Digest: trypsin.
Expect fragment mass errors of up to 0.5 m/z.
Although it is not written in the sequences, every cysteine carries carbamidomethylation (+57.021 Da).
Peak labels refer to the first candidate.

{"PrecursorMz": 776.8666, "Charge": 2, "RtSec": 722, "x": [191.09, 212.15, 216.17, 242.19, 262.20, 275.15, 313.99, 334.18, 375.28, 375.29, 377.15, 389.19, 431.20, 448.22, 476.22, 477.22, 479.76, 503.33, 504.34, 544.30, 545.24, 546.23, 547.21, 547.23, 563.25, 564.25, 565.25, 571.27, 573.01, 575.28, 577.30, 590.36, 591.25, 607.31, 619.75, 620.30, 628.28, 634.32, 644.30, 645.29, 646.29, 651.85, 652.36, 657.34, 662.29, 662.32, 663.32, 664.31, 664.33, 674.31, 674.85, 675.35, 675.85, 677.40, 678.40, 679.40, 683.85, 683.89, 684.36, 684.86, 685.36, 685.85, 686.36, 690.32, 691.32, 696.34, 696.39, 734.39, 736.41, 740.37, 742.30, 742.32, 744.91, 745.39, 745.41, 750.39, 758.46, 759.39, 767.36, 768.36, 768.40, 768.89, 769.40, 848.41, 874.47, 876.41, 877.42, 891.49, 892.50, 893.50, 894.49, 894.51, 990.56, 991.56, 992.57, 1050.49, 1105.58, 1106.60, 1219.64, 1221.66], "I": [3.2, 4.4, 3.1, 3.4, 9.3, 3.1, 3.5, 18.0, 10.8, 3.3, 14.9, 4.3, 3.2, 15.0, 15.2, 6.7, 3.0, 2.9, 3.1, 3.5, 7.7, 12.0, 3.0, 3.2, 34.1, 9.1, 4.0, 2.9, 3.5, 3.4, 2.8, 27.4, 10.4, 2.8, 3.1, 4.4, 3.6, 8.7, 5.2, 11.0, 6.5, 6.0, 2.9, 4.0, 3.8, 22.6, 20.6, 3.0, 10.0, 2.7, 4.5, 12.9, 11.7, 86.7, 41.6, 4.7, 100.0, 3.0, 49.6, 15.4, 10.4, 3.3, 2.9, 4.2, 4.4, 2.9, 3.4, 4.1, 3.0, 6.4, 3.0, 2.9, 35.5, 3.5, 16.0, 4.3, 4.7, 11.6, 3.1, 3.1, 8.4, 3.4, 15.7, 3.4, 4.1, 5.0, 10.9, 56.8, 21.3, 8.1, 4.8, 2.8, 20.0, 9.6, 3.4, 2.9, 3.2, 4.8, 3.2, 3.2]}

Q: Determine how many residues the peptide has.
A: Number of residues: 14.

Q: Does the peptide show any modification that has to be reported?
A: Yes, record oxidation on M3.

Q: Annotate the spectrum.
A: 262.20 = y2, 375.28 = y3, 503.33 = y4, 590.36 = y5, 677.40 = y6, 891.49 = y8, 990.56 = y9, 1105.58 = y10, 1219.64 = y11, 683.85 = y12++, 334.18 = b3, 448.22 = b4, 563.25 = b5, 662.32 = b6, 876.41 = b8, 1050.49 = b10, 758.46 = y7-H2O, 874.47 = y8-NH3, 431.20 = b4-NH3, 545.24 = b5-H2O, 546.23 = b5-NH3, 644.30 = b6-H2O, 645.29 = b6-NH3, 634.32 = a6, 848.41 = a8, 759.39 = y7-NH3 or b7-H2O, 547.21 = b5-NH3 M+1, 564.25 = b5 M+1, 591.25 = y5 M+1, 678.40 = y6 M+1, 892.50 = y8 M+1, 991.56 = y9 M+1

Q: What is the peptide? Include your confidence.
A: SVM(+15.99)NDVDVSSQLSR (confidence 0.99)

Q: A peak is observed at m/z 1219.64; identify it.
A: Peak at m/z 1219.64, assigned y11: the last 11 residues (NDVDVSSQLSR), charge 1+.

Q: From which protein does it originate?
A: Heat shock protein homolog SSE1 (SSE1, P32589), residues 290 to 303.

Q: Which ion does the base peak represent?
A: It is y12++ at m/z 683.85: the last 12 residues (MNDVDVSSQLSR), charge 2+.